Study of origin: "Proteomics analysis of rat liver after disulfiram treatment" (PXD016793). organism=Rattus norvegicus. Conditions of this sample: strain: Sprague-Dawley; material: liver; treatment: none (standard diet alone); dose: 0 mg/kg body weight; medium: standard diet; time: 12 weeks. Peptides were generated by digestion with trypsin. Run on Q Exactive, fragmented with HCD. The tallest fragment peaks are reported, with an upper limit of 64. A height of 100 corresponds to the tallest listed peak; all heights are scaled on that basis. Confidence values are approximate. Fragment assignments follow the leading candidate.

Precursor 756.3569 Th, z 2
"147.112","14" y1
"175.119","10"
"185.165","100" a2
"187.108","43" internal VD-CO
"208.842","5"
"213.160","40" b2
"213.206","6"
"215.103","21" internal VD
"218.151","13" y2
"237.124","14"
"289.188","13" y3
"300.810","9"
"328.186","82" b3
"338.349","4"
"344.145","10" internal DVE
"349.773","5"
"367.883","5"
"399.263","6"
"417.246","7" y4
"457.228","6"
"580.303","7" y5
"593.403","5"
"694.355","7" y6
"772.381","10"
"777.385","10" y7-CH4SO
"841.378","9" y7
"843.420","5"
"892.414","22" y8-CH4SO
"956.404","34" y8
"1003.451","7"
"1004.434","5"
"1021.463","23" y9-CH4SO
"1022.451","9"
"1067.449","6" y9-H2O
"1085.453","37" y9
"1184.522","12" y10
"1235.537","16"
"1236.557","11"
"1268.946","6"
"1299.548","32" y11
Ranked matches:
1. LVDVEDM[Oxidation]NYQAAK (prob. 99%)
Calculated monoisotopic mass: 1510.6974 Da | Precursor error: +1.2 ppm | Share of listed intensity explained: 79% | Bonds covered: 11 of 12 | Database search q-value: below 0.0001 | Source protein: Long-chain-fatty-acid--CoA ligase 1 (Acsl1, P18163) | Protein positions: 492-504 | Order not shown by the fragments: L1-V2